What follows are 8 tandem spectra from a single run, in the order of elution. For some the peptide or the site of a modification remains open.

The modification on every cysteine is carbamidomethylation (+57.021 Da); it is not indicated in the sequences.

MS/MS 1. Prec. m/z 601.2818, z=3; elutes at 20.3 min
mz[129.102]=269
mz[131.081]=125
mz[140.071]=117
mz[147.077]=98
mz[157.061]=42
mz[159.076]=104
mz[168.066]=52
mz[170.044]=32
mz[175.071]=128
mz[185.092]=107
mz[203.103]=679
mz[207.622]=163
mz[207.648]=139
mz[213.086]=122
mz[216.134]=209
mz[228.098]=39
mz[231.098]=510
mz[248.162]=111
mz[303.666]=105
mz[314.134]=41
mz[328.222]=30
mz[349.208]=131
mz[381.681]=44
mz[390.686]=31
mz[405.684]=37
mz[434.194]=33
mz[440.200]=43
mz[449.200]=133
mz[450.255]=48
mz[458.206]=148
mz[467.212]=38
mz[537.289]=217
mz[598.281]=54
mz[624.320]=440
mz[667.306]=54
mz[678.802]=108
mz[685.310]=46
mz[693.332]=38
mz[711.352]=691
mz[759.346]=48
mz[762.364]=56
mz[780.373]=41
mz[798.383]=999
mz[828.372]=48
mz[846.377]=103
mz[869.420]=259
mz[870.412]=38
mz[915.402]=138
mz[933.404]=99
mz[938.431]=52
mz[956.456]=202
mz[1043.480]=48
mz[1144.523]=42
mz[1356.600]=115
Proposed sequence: TESKPDTSSASSSSTTTK (confidence 99%)
Explained intensity: 83%
Protein match: Putative regulatory protein FmdB zinc ribbon domain-containing protein (RAM_42695, A0A9R0UDJ6)
Species: Amycolatopsis mediterranei
Neutral mass: 1800.824 Da
Stretches of unproven order: T1-E2, S3-K4, P5-D6
Assigned peaks: y1-H2O 129.102 | int SA-CO 131.081 | int SS-CO 147.077 | int SS-H2O 157.061 | int SA 159.076 | int SS 175.071 | a2 203.103 | b2-H2O 213.086 | int SK 216.134 | b2 231.098 | y2 248.162 | int PDT 314.134 | y3 349.208 | y8-H2O++ 390.686 | y4 450.255 | b9-H2O++ 458.206 | b9++ 467.212 | y5 537.289 | y6 624.320 | y14++ 678.802 | y7-H2O 693.332 | y7 711.352 | b7 759.346 | y8-H2O 780.373 | y8 798.383 | b17++ 828.372 | b8 846.377 | y9 869.420 | b9-H2O 915.402 | b9 933.404 | y10-H2O 938.431 | y10 956.456 | y11 1043.480 | y12 1144.523 | y14 1356.600

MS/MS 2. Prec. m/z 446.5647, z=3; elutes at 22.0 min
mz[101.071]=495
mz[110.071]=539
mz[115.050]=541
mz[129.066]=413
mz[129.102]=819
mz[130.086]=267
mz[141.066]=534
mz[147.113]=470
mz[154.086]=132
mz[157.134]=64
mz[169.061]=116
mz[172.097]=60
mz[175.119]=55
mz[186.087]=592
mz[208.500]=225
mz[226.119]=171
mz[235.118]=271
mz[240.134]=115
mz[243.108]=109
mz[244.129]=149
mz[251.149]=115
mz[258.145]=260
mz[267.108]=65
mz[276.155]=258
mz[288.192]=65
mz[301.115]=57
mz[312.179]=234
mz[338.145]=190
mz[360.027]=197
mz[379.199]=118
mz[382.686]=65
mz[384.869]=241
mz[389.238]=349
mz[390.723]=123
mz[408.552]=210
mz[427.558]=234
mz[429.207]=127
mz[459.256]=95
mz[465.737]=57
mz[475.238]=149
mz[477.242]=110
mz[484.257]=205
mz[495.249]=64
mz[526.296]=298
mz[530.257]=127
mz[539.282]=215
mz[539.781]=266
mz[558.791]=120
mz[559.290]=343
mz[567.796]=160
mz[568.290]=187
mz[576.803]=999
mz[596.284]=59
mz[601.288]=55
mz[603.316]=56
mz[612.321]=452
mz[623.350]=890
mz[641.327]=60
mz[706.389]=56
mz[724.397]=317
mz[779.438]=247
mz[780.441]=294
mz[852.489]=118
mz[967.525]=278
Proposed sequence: GGAGQDKTPHLEK (confidence 99%)
Explained intensity: 73%
Protein match: Small ribosomal subunit protein uS5 (rpsE, A0A9R0NRB9)
Species: Amycolatopsis mediterranei
Neutral mass: 1336.672 Da
Stretches of unproven order: none
Assigned peaks: immonium Q 101.071 | immonium H 110.071 | b2 115.050 | int GA 129.066 | y1-H2O 129.102 | y1-NH3 130.086 | y1 147.113 | b3 186.087 | int PH 235.118 | b4 243.108 | int DK 244.129 | int HL 251.149 | y2-H2O 258.145 | y2 276.155 | int GQD 301.115 | y5++ 312.179 | y10+++ 384.869 | y3 389.238 | y11+++ 408.552 | y12+++ 427.558 | int GQDK 429.207 | int PHLE 477.242 | y4 526.296 | y9-H2O++ 539.282 | y9-NH3++ 539.781 | y10-H2O++ 567.796 | y10-NH3++ 568.290 | y10++ 576.803 | b12++ 596.284 | y11-H2O++ 603.316 | y11++ 612.321 | y5 623.350 | y6-H2O 706.389 | y6 724.397 | y7 852.489 | y8 967.525

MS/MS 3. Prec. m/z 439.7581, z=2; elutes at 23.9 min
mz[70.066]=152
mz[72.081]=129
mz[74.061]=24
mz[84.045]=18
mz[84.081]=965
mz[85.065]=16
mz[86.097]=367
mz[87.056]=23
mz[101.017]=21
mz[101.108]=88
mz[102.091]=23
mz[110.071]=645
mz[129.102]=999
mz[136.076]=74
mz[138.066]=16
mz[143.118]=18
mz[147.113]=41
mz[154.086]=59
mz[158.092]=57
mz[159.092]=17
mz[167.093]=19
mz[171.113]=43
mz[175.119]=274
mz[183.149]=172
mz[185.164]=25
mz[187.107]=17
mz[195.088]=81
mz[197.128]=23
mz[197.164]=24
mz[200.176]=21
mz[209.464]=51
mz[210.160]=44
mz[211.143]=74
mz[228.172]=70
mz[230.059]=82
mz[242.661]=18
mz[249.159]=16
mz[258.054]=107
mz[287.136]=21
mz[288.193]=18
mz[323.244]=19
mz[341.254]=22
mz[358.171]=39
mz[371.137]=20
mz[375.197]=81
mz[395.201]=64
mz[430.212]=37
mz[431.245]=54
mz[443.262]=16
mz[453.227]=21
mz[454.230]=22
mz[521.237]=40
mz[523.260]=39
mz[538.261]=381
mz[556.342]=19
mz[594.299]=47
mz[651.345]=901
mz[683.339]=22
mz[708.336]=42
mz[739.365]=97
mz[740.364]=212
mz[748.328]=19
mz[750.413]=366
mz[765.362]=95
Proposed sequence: KVIYAER (confidence 99%)
Explained intensity: 54%
Protein match: Protein translocase subunit SecA (secA, A0A9R0UD92)
Species: Amycolatopsis mediterranei
Neutral mass: 877.502 Da
Stretches of unproven order: A5-E6
Assigned peaks: immonium V 72.081 | immonium E-H2O 84.045 | immonium K-NH3 84.081 | immonium L/I 86.097 | a1 101.108 | immonium Y 136.076 | y1-NH3 158.092 | y1 175.119 | a2 200.176 | b2-H2O 210.160 | b2-NH3 211.143 | b2 228.172 | y2-NH3 287.136 | b3-H2O 323.244 | b3 341.254 | y3-NH3 358.171 | y3 375.197 | precursor-NH3++ 431.245 | y4-NH3 521.237 | y4 538.261 | y5 651.345 | y6 750.413

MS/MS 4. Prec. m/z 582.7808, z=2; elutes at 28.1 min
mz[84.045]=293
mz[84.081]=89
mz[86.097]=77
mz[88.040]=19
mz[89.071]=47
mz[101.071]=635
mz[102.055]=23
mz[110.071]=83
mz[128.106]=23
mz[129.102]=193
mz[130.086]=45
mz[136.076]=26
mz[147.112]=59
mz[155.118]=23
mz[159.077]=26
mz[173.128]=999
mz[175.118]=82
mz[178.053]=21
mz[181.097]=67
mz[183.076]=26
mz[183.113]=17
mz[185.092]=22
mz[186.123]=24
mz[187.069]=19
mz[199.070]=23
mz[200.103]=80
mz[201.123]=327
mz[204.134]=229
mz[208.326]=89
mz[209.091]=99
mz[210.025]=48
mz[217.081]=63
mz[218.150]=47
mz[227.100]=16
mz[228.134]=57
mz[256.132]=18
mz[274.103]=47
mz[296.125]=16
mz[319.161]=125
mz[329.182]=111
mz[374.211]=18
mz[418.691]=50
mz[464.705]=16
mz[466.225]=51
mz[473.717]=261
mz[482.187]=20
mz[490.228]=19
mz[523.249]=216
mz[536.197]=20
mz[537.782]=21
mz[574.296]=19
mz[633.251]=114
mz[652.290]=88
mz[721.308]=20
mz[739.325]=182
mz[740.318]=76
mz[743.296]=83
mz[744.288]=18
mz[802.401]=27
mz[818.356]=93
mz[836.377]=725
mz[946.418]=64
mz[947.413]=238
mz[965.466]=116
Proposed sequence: TVQPSEGFDGK (confidence 99%)
Explained intensity: 80%
Protein match: Leucine--tRNA ligase (leuS, A0A9R0P7W3)
Species: Amycolatopsis mediterranei
Neutral mass: 1163.547 Da
Stretches of unproven order: T1-V2
Assigned peaks: immonium E-H2O 84.045 | immonium K-NH3 84.081 | immonium D 88.040 | immonium Q 101.071 | immonium E 102.055 | y1-H2O 129.102 | y1-NH3 130.086 | y1 147.112 | int EG-CO 159.077 | a2 173.128 | b2-H2O 183.113 | int PS 185.092 | y2-H2O 186.123 | int EG 187.069 | int SE-H2O 199.070 | b2 201.123 | y2 204.134 | int SE 217.081 | int VQ 228.134 | int SEG 274.103 | y3 319.161 | b3 329.182 | y8++ 418.691 | y4 466.225 | y9-H2O++ 473.717 | y5 523.249 | int PSEGFD 633.251 | y6 652.290 | y7-H2O 721.308 | y7 739.325 | y8-H2O 818.356 | y8 836.377 | y9-H2O 946.418 | y9-NH3 947.413

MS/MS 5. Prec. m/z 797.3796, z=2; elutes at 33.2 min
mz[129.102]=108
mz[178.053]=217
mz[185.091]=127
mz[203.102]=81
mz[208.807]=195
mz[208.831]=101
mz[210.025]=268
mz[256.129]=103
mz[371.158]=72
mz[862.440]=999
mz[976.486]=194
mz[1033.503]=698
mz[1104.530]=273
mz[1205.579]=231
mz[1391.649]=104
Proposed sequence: TTADTAGNPENAYLR (confidence 90%)
Explained intensity: 76%
Protein match: Amidohydrolase-related domain-containing protein (RAM_41475, A0A9R0P5U6)
Species: Amycolatopsis mediterranei
Neutral mass: 1592.745 Da
Stretches of unproven order: A3-D4, P9-R15
Assigned peaks: b2-H2O 185.091 | b2 203.102 | b3-H2O 256.129 | b4-H2O 371.158 | y7 862.440 | y8 976.486 | y9 1033.503 | y10 1104.530 | y11 1205.579 | y13 1391.649

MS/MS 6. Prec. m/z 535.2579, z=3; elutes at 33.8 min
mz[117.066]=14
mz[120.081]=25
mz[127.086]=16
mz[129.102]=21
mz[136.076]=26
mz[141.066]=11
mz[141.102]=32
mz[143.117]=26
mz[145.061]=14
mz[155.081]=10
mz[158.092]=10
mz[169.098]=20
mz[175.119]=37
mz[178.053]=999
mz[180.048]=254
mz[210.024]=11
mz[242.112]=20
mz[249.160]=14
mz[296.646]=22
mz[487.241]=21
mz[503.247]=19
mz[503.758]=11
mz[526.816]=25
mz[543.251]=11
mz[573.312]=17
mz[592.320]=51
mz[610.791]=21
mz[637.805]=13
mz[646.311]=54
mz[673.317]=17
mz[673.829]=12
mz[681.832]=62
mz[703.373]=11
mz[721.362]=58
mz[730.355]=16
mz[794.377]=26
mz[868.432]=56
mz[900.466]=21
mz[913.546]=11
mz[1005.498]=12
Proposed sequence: SGPAATNHFEGGGFVR (confidence 99%)
Explained intensity: 24%
Protein match: Choline dehydrogenase (RAM_38845, A0A9R0P4W6)
Species: Amycolatopsis mediterranei
Neutral mass: 1602.752 Da
Stretches of unproven order: S1-G2, T6-N7, G11-V15
Assigned peaks: a2 117.066 | immonium F 120.081 | b2 145.061 | y1-NH3 158.092 | y1 175.119 | b3 242.112 | y14+++ 487.241 | y9++ 503.247 | y6 592.320 | y11++ 610.791 | y12-NH3++ 637.805 | y12++ 646.311 | y13-NH3++ 673.317 | y13++ 681.832 | y7 721.362 | y14++ 730.355 | y8 868.432 | y9 1005.498

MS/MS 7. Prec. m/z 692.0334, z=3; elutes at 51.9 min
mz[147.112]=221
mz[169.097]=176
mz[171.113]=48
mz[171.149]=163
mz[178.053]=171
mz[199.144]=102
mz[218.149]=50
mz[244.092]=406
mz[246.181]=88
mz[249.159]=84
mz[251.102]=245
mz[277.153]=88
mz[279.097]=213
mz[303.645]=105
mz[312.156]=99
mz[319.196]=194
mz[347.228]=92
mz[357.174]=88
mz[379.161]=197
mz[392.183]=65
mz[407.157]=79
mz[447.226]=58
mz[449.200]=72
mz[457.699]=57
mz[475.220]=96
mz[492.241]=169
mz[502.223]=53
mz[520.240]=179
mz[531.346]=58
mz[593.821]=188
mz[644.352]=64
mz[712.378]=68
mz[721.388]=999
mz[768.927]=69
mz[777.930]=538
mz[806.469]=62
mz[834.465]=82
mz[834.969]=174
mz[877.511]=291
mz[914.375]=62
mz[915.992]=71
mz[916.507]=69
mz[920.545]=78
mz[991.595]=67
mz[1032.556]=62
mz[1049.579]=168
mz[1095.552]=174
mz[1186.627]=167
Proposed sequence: GADYLLGPTHEELFALTVK (confidence 99%)
Explained intensity: 67%
Protein match: Proline--tRNA ligase (proS, A0A9R0U7E2)
Species: Amycolatopsis mediterranei
Neutral mass: 2073.078 Da
Stretches of unproven order: G1-D3, G7-P8, E12-F14, A15-L16
Assigned peaks: y1 147.112 | int LG 171.113 | b3 244.092 | y2 246.181 | int YL-CO 249.159 | int DY-CO 251.102 | int YL 277.153 | int DY 279.097 | y3 347.228 | a4 379.161 | int DYL 392.183 | b4 407.157 | a5 492.241 | b5-H2O 502.223 | b5 520.240 | y5 531.346 | y10++ 593.821 | y11++ 644.352 | y13-H2O++ 712.378 | y13++ 721.388 | y14-H2O++ 768.927 | y14++ 777.930 | y15++ 834.465 | y16++ 915.992 | y8 920.545 | y9-NH3 1032.556 | y9 1049.579 | y10 1186.627

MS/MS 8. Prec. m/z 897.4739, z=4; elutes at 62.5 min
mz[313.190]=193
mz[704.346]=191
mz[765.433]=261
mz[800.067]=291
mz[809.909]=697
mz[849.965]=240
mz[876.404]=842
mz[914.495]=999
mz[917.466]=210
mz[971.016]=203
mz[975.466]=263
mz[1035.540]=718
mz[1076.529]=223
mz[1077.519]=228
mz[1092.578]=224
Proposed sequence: TLEKPLIDRPDGPPPAELEITDITVGDGAEATAGK (confidence 60%)
Neutral mass: 3585.866 Da
Assigned peaks: y8 704.346 | b14++ 765.433 | y10 876.404 | y11 975.466 | y12 1076.529

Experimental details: Organism of origin: Amycolatopsis mediterranei S699. Recorded for this sample: material: cells. The digestion used trypsin. MS/MS acquired on Q Exactive.